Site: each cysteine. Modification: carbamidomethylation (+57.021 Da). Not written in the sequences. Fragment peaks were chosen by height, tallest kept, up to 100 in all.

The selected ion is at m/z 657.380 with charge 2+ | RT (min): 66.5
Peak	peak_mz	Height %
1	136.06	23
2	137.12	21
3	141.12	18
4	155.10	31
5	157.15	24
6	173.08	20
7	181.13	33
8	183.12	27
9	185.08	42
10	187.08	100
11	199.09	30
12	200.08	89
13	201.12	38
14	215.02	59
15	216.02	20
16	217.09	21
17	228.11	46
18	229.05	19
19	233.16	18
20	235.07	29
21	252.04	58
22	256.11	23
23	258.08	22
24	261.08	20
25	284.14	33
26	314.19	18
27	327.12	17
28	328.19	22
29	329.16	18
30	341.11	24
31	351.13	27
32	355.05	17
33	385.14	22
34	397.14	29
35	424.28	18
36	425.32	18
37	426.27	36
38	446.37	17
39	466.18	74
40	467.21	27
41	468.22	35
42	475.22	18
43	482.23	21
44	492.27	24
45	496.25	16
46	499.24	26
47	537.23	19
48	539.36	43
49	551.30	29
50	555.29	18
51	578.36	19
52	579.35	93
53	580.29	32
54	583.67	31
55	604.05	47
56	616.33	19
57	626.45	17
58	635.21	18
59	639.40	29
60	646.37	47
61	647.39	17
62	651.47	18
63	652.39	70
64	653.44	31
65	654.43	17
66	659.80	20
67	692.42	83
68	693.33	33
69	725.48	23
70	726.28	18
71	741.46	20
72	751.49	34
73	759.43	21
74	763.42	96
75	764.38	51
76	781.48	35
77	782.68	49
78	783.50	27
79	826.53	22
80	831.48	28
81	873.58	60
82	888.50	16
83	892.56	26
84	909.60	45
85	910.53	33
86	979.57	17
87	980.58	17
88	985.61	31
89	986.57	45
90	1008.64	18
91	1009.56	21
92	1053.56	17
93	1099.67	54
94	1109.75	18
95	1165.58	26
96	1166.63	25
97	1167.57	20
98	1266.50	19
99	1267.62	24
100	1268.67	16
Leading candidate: TLLLNIFQDTK[+8.0142]
Confidence: 0.90
Could also be: none found
PTMs: a heavy SILAC label on K11
Chemical formula: C54[13C]6H100N12[15N]2O18
Explained intensity: 16%
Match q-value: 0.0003
Protein match: ERO1-like protein beta (ERO1B, Q86YB8)
Residues: 341-351
Peaks accounted for: 155.10 is y1 | 256.11 is y2 | 499.24 is y4 | 646.37 is y5 | 759.43 is y6 | 873.58 is y7 | 986.57 is y8 | 1099.67 is y9 | 328.19 is b3 | 482.23 is y4-17 | 741.46 is y6-18 | 651.47 is b6-17 | 187.08 is a2 | 647.39 is y5+i

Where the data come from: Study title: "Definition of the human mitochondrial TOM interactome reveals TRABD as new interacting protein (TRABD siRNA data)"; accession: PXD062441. Sample source (organism): Homo sapiens. Sample conditions: strain: HEK293 Flp-In T-REx; material: whole cell lysate; medium: SILAC DMEM high glucose with 10% dialyzed FBS; time: 72 h after siRNA transfection; silac mix: TRABD siRNA versus non-targeting siRNA. For digestion, trypsin was used. MS instrument: Orbitrap Ascend | fragmentation: HCD. The fragment scans are low resolution (about ±0.5 m/z).